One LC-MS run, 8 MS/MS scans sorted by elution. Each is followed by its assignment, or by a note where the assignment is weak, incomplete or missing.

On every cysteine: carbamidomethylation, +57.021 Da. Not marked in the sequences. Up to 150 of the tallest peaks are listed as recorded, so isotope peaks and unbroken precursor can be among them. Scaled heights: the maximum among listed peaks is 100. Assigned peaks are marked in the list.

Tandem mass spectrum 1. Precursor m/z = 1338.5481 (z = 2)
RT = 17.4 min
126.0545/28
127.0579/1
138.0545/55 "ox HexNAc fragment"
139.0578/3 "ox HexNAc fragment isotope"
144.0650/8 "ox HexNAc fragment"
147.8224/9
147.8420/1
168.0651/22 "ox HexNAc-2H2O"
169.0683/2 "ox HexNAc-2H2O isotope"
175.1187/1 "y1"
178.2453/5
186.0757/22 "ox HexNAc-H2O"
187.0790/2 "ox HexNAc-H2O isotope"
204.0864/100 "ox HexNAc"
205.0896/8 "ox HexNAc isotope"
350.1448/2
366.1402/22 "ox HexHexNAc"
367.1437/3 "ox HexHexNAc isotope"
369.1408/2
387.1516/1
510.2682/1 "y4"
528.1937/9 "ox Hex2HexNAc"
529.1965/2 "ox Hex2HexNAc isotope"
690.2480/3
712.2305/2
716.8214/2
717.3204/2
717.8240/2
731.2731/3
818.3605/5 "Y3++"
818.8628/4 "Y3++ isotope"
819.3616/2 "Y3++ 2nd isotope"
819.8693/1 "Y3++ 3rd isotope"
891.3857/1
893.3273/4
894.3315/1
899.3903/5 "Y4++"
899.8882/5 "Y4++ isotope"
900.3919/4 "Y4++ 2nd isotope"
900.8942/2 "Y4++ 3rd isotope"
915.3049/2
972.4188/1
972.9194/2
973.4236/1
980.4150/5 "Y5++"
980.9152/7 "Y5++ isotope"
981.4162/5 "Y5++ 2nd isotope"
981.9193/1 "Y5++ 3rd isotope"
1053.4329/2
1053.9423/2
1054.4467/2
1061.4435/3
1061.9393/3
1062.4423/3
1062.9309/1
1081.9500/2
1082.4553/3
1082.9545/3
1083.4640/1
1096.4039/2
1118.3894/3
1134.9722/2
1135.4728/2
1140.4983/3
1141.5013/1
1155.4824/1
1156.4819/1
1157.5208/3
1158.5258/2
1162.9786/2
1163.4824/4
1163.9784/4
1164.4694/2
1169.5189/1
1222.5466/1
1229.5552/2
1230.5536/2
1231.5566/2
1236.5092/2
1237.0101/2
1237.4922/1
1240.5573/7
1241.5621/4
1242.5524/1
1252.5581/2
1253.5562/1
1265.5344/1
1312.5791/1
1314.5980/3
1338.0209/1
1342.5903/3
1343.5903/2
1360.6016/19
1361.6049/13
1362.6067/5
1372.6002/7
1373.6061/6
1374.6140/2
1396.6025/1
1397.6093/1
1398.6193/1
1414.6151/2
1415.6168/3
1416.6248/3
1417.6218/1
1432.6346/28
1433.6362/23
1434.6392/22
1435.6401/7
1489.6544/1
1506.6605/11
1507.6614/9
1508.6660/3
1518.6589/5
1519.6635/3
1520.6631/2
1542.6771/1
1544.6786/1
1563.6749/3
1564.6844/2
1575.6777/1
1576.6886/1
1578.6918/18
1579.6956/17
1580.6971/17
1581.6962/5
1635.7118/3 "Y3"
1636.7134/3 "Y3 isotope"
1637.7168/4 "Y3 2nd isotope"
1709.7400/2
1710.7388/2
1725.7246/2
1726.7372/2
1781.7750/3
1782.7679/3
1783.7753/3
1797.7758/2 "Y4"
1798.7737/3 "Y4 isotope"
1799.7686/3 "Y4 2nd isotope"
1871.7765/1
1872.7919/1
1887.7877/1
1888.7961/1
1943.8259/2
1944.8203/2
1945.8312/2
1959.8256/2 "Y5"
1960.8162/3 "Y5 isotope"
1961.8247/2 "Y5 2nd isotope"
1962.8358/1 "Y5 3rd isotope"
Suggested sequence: KGEENSTFR carrying about 1607 Da of N-glycan of unsettled composition, taking the precursor as the M+2 isotope peak
Match confidence: 90%
Close rivals: none
Precursor neutral mass: 2675.082 Da

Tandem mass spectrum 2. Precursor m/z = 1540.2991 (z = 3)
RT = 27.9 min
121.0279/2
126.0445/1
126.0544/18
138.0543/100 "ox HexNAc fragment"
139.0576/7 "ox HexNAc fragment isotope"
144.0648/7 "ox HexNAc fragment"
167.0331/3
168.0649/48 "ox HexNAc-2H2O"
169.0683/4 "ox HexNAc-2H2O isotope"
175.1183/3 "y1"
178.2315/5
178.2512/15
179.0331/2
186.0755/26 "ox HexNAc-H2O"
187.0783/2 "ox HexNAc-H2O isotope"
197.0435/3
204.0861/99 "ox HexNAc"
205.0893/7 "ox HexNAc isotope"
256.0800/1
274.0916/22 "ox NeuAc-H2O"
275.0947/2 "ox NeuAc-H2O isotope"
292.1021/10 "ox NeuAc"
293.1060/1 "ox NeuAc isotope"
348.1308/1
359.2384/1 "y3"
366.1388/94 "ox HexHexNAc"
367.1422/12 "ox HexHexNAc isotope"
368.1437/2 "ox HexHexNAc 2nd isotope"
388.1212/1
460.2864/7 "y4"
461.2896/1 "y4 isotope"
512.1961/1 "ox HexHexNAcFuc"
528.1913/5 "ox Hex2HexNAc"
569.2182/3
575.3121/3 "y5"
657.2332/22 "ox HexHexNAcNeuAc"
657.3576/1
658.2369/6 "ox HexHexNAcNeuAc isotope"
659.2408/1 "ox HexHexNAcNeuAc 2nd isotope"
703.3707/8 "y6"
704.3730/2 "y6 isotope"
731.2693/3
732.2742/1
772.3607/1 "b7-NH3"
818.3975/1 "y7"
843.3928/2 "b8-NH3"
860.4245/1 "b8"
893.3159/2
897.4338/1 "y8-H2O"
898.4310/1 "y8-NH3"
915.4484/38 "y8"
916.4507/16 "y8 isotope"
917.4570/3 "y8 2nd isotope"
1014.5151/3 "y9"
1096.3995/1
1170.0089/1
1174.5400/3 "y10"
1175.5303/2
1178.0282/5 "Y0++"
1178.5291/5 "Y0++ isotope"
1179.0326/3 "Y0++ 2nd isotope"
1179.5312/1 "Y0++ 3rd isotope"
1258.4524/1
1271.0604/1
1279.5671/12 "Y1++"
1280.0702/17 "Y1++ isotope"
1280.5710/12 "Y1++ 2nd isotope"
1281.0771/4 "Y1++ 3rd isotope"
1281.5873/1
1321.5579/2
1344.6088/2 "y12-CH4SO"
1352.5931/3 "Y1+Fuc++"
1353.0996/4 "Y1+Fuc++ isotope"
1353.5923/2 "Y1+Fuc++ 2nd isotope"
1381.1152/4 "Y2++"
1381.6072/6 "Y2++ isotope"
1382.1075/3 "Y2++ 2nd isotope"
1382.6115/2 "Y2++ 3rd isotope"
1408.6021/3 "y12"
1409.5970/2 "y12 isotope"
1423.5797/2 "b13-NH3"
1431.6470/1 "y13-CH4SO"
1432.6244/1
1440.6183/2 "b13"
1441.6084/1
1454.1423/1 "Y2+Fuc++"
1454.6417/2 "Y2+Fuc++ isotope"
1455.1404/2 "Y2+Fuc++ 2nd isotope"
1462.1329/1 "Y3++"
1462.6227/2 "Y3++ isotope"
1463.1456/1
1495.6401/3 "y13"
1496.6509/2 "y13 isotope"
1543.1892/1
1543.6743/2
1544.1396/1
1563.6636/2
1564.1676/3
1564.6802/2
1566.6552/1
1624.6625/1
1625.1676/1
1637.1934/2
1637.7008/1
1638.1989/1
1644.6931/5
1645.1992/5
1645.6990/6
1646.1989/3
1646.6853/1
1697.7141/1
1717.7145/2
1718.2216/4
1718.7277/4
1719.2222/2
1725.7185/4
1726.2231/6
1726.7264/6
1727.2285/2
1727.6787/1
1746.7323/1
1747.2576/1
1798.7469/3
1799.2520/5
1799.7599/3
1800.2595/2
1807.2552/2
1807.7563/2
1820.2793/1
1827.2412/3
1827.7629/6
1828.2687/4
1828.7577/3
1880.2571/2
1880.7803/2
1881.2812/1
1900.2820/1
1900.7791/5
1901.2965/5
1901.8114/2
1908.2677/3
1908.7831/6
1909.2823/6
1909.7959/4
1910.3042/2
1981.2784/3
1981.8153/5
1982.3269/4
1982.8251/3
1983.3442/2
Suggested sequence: GLTFQQN(HexNAc5Hex5Fuc1NeuAc1)ASSM(ox)CVPDQDTAIR with an M+1 precursor
Match confidence: 90%
Close rivals: none
Precursor neutral mass: 4617.875 Da (M+1 peak)

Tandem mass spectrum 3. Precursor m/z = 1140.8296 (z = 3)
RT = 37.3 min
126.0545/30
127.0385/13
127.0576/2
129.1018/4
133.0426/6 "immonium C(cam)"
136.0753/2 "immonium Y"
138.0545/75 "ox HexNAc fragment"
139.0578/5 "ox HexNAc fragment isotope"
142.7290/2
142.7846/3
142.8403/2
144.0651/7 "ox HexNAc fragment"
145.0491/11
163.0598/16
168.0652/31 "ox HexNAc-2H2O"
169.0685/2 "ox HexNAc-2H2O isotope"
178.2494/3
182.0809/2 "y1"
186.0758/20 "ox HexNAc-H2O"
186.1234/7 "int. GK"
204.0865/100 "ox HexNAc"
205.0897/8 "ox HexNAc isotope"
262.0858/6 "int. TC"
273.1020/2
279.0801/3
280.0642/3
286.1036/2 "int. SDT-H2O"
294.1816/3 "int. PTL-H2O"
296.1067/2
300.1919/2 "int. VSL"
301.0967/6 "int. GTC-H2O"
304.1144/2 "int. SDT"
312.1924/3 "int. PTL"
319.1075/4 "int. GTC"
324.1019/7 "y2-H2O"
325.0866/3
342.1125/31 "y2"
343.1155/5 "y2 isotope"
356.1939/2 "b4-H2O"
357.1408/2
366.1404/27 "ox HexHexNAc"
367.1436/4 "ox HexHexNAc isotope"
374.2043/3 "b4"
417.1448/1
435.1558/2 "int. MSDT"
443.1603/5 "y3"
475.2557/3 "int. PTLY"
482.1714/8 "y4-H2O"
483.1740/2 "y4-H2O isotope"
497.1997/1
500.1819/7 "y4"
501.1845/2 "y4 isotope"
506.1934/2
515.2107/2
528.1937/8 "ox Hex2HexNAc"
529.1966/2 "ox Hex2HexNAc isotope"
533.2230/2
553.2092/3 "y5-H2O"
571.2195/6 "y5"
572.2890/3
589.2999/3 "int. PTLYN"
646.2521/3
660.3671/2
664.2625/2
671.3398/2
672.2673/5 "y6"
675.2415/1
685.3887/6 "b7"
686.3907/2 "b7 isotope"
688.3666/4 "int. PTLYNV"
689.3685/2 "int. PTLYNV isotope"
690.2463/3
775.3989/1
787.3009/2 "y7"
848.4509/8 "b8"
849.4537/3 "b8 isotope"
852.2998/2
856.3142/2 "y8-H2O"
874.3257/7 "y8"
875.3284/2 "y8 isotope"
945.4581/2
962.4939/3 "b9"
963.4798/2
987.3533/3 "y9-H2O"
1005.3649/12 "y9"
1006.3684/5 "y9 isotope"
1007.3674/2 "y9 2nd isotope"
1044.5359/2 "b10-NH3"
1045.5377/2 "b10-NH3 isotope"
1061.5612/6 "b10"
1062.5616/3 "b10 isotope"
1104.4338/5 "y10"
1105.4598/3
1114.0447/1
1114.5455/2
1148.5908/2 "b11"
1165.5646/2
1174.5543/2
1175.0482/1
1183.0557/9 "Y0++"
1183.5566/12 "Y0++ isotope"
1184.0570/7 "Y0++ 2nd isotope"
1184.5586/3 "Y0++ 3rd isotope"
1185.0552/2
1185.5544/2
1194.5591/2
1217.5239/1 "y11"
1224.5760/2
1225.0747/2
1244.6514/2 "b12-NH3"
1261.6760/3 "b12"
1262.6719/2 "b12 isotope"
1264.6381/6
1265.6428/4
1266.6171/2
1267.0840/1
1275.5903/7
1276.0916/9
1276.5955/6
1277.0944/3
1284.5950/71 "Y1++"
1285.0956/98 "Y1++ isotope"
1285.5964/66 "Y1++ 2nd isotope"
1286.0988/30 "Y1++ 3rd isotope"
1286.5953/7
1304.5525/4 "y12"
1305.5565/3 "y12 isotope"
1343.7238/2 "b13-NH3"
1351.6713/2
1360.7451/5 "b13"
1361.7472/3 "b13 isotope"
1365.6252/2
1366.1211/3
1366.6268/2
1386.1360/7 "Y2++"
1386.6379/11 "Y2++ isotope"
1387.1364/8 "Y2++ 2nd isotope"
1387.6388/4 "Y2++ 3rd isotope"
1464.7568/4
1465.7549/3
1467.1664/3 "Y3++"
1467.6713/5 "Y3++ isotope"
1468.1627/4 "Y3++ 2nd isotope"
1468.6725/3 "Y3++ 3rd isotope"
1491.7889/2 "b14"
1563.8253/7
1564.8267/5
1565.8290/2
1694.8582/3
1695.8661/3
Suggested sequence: STGKPTLYN(HexNAc2Hex4)VSLVMSDTAGTCY with an M+1 precursor
Match confidence: 90%
Close rivals: none
Precursor neutral mass: 3419.467 Da (M+1 peak)

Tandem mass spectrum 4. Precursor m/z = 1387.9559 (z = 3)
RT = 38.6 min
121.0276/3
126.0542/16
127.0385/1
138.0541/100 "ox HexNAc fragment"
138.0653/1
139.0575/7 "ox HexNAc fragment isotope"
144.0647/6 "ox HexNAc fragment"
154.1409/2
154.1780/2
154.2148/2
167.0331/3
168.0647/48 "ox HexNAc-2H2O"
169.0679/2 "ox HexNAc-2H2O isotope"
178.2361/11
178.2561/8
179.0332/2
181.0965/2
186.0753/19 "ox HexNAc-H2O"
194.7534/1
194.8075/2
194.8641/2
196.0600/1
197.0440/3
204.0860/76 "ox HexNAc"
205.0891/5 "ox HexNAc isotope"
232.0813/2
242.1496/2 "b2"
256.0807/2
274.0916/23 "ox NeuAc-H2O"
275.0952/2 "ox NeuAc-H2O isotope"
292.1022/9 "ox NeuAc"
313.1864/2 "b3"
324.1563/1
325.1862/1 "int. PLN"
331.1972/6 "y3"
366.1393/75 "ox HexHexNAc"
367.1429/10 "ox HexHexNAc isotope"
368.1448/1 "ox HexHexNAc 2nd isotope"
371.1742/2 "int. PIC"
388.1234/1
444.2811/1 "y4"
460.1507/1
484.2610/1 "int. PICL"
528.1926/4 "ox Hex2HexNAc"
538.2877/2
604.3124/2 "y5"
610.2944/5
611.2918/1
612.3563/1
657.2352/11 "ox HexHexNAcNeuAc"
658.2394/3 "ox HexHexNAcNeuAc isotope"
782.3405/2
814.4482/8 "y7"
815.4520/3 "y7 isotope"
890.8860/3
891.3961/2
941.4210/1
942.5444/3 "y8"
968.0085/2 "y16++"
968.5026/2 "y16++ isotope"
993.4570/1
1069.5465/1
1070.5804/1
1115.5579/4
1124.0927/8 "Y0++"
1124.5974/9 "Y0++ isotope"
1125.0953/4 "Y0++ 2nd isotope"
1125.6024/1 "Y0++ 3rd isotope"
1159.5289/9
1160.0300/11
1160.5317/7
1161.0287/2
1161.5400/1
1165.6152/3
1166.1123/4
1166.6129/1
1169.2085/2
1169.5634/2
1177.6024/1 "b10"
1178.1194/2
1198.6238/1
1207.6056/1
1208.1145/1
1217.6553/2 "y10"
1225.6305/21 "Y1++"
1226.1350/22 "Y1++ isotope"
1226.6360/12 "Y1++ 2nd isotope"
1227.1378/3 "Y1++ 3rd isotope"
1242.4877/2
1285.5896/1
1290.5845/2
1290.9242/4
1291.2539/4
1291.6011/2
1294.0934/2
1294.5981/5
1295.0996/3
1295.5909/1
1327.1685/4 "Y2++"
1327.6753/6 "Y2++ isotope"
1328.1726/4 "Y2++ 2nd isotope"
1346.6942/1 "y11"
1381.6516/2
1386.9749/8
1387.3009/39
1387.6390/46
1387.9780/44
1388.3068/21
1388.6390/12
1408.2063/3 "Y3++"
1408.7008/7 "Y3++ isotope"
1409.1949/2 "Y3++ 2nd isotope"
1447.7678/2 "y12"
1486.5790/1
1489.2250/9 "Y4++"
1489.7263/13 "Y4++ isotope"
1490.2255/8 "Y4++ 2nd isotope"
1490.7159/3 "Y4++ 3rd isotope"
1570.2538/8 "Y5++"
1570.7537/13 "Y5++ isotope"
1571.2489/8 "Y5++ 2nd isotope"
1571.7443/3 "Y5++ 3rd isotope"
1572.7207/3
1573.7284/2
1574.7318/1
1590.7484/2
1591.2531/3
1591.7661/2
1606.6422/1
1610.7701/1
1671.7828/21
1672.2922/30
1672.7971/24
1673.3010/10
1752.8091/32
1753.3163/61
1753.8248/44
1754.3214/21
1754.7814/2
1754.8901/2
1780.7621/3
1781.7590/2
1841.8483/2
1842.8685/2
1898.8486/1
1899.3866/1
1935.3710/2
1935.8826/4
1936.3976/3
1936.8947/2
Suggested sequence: LQAPLN(HexNAc4Hex5NeuAc1)YTEFQKPICLPSK with an M+1 precursor
Match confidence: 90%
Close rivals: none
Precursor neutral mass: 4160.846 Da (M+1 peak)

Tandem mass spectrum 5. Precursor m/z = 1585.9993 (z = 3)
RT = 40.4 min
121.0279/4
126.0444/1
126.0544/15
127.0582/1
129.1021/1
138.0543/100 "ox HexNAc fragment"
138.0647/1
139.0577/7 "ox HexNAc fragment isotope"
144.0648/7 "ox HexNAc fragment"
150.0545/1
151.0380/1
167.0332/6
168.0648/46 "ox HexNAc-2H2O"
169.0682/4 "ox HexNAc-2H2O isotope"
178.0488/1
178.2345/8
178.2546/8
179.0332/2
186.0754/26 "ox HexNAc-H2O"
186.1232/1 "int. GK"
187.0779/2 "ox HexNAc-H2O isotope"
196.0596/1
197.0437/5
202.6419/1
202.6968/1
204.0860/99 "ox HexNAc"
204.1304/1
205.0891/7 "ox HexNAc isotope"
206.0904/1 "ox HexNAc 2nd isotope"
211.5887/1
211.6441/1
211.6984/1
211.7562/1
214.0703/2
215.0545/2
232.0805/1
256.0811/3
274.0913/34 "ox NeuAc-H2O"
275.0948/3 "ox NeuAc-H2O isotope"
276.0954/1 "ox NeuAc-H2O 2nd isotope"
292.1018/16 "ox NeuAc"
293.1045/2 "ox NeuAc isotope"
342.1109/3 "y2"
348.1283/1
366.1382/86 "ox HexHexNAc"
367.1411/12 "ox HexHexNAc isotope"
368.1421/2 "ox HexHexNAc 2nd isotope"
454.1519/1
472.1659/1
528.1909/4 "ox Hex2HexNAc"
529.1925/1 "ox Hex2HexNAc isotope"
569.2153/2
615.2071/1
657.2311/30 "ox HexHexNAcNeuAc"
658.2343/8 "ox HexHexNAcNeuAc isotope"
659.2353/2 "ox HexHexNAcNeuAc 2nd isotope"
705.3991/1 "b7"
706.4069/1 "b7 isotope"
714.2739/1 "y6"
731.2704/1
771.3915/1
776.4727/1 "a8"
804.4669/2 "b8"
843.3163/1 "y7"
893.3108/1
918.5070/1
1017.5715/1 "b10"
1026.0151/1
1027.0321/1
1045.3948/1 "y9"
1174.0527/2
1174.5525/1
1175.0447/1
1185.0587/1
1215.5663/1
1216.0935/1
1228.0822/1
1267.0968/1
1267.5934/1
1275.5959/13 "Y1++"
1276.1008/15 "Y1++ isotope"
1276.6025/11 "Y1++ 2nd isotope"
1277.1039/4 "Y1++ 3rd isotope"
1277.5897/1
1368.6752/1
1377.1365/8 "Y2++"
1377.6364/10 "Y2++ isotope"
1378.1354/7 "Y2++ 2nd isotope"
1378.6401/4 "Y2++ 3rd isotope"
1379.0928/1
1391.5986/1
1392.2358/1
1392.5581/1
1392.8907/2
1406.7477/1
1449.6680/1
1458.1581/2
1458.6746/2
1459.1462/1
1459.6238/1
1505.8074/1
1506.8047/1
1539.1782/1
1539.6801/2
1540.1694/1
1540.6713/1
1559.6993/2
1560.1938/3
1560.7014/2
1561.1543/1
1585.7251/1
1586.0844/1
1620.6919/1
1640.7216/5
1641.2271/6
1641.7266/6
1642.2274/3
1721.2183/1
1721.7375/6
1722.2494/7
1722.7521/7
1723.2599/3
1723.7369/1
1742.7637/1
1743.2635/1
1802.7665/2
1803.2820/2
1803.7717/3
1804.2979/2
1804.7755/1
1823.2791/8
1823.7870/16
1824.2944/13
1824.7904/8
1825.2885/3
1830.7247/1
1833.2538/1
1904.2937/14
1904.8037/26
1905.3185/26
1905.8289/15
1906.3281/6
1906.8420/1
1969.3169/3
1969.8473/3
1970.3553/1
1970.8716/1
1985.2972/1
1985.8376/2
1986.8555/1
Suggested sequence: LAGKPTHVN(HexNAc5Hex5NeuAc2)VSVVMAEVDGTCY with an M+1 precursor
Match confidence: 90%
Close rivals: none
Precursor neutral mass: 4754.976 Da (M+1 peak)

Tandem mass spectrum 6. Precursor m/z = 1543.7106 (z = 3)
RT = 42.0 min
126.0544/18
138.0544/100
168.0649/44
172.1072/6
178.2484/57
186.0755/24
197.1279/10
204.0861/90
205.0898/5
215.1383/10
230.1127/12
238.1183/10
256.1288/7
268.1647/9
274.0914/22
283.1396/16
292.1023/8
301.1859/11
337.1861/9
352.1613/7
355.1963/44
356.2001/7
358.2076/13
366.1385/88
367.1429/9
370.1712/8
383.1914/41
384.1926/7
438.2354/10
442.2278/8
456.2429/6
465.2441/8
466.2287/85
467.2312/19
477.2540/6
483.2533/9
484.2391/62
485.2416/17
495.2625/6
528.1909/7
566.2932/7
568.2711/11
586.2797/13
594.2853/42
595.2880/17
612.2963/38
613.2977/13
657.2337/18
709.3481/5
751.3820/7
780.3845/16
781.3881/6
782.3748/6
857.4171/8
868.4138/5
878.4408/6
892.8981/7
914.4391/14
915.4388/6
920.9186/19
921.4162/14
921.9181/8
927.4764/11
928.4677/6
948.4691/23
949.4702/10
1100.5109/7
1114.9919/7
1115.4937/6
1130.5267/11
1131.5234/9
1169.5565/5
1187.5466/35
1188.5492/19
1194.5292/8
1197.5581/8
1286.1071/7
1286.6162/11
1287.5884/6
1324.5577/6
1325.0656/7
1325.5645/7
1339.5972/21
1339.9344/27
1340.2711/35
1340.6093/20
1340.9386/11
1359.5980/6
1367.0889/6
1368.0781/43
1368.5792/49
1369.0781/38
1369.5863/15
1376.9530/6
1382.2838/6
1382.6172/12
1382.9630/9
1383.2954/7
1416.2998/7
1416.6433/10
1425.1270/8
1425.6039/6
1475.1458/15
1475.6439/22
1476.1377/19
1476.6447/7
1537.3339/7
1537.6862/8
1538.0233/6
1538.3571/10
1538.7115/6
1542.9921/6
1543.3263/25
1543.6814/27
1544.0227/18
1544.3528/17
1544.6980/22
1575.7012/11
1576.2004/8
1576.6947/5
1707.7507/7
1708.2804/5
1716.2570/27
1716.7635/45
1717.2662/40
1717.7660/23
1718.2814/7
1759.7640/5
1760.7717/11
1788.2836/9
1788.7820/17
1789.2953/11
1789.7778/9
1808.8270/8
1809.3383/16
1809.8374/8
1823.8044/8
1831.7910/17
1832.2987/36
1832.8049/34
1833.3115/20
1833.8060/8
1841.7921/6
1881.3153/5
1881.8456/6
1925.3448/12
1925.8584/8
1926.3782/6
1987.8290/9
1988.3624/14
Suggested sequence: none found
Precursor neutral mass: 4628.110 Da

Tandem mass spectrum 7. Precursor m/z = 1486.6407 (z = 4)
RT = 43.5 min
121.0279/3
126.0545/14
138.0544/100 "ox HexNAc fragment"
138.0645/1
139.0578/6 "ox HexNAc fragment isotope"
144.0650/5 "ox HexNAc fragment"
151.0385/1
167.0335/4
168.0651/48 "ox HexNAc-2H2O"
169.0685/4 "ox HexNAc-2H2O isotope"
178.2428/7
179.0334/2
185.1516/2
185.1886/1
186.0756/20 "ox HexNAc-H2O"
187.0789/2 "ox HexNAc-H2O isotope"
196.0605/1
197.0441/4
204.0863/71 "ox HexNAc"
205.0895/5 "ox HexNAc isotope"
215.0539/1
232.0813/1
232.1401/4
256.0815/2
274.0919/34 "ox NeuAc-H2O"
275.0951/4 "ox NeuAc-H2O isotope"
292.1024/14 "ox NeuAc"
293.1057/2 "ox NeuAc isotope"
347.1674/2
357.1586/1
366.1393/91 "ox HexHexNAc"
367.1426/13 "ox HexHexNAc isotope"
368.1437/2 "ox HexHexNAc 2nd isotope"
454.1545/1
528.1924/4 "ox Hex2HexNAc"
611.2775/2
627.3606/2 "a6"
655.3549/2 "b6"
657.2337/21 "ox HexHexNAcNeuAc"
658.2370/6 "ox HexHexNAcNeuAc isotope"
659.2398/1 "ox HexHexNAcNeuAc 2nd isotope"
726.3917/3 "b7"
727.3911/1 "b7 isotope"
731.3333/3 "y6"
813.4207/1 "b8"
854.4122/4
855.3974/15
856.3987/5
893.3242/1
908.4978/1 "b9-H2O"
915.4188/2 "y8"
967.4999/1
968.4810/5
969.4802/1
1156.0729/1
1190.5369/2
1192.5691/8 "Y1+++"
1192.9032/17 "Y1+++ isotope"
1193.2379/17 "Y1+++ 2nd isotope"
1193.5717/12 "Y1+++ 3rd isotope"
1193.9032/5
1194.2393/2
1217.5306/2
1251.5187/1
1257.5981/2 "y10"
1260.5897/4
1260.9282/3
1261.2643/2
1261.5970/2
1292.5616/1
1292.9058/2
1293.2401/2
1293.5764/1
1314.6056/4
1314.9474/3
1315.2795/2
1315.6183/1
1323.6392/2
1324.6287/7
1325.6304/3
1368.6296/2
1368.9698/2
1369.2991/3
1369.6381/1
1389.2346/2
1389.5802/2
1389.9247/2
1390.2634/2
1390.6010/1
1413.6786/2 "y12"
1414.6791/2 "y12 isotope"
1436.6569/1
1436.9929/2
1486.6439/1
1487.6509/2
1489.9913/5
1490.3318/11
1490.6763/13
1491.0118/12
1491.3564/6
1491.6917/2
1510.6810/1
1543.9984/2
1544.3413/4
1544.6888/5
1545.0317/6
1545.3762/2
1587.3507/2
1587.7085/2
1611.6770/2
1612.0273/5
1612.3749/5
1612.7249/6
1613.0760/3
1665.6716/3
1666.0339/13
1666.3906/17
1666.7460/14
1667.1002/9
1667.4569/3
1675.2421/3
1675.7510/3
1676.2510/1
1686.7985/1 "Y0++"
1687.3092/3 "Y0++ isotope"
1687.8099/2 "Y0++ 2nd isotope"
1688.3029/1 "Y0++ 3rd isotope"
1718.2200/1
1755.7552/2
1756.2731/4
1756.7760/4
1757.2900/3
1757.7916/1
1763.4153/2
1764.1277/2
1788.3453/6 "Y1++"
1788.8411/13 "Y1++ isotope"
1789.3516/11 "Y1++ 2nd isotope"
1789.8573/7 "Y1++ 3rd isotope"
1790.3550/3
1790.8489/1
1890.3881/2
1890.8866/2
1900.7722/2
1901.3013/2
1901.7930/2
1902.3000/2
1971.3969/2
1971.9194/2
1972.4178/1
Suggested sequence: FSLLGHASISCTVEN(HexNAc5Hex6NeuAc2)ETIGVWRPSPPTCEK with an M+1 precursor
Match confidence: 90%
Close rivals: none
Precursor neutral mass: 5942.534 Da (M+1 peak)

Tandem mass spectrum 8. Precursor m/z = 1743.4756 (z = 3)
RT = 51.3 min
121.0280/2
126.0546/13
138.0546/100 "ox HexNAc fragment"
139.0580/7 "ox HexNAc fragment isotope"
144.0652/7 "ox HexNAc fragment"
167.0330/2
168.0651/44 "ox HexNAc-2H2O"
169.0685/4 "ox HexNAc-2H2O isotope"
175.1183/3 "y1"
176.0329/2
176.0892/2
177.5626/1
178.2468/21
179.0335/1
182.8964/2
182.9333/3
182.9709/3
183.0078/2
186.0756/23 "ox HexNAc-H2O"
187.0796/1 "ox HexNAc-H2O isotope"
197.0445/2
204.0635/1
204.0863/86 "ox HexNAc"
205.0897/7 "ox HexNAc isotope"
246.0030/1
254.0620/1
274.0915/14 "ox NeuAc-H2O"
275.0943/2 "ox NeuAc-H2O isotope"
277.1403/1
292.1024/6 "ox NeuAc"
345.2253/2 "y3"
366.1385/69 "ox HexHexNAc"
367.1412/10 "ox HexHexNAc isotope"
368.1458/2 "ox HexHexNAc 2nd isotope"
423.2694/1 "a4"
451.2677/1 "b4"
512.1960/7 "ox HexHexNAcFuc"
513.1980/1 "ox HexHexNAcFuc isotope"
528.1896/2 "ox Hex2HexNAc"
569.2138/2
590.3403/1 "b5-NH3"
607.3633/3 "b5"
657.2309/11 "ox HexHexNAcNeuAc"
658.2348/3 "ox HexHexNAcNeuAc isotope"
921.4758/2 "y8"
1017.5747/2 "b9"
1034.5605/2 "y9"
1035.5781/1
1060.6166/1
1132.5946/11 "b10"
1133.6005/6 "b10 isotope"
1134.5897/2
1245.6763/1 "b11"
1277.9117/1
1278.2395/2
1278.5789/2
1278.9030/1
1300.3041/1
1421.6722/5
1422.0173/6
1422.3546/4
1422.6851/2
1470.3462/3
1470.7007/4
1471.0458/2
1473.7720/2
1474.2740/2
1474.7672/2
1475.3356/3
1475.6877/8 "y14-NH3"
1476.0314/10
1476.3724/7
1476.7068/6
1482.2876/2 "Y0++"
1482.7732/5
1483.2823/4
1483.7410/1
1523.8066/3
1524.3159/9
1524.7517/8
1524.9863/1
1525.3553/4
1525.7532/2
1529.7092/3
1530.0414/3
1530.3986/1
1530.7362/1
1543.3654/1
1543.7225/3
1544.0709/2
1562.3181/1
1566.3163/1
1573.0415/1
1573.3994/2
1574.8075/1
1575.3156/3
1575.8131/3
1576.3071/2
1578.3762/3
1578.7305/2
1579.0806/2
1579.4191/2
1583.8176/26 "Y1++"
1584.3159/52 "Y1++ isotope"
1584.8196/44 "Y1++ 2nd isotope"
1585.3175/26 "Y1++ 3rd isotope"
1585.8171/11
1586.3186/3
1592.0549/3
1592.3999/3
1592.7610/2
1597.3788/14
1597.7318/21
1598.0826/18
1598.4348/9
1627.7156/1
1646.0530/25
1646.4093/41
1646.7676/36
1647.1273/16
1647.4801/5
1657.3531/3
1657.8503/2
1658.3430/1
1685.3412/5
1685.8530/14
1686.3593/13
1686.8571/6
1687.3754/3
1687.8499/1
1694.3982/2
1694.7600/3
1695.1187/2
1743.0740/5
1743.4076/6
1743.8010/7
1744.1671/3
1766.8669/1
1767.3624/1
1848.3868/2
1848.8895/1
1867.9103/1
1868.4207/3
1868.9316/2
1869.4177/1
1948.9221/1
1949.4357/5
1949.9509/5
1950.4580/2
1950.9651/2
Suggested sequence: LSLHRPALEDLLLGSEAN(HexNAc5Hex5Fuc1NeuAc1)LTCTLTGLR with an M+2 precursor
Match confidence: 90%
Close rivals: none
Precursor neutral mass: 5227.405 Da (M+2 peak)

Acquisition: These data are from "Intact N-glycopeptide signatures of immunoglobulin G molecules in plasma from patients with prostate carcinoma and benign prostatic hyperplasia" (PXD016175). Sample details: organism: Homo sapiens; material: blood plasma, purified IgG; clinical group: benign prostatic hyperplasia; extract: HILIC N-glycopeptide enrichment. Digestion protease: trypsin. MS instrument: Orbitrap Fusion Lumos | fragmentation: HCD.